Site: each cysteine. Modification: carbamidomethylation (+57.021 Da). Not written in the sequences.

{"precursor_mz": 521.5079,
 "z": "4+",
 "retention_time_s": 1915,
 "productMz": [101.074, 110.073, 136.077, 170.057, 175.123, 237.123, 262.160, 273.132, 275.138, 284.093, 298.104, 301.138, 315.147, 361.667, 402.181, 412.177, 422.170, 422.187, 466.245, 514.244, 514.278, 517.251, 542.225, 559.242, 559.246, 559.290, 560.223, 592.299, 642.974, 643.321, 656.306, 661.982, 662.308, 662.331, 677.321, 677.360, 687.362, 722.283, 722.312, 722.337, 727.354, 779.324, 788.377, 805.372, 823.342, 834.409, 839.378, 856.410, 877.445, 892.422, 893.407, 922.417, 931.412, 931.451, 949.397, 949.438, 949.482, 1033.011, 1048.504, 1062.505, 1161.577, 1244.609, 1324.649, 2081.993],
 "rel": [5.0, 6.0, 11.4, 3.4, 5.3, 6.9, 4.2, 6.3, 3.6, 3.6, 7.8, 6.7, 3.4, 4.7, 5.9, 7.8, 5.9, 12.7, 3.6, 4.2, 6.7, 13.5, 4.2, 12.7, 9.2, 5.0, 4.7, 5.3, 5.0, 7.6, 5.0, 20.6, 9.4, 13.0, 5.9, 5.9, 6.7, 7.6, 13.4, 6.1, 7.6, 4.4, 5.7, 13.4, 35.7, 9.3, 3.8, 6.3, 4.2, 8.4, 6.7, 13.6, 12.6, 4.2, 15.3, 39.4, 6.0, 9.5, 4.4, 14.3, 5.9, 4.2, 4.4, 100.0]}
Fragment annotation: 422.187 -> y3 | 559.242 -> y4 | 722.312 -> y5 | 823.342 -> y6 | 412.177 -> y6(2+) | 922.417 -> y7 | 856.410 -> y13(2+) | 642.974 -> y15(3+) | 661.982 -> y16(3+) | 1048.504 -> b9 | 1161.577 -> b10 | 517.251 -> p-NH3(4+) | 110.073 -> imm. H | 136.077 -> imm. Y
Rank 1: VGSQYRLEDIVTYHCSR, 0.99
Elemental formula: C89H139N27O29S; Monoisotopic mass: 2081.9953 Da; Mass error: +3.5 ppm; Backbone bonds with an ion: 9 of 16; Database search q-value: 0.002

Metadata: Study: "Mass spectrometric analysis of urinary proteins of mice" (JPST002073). Derived from Mus musculus. The sample: material: urine. The sample was digested using trypsin. Note that the instrument was TripleTOF 5600.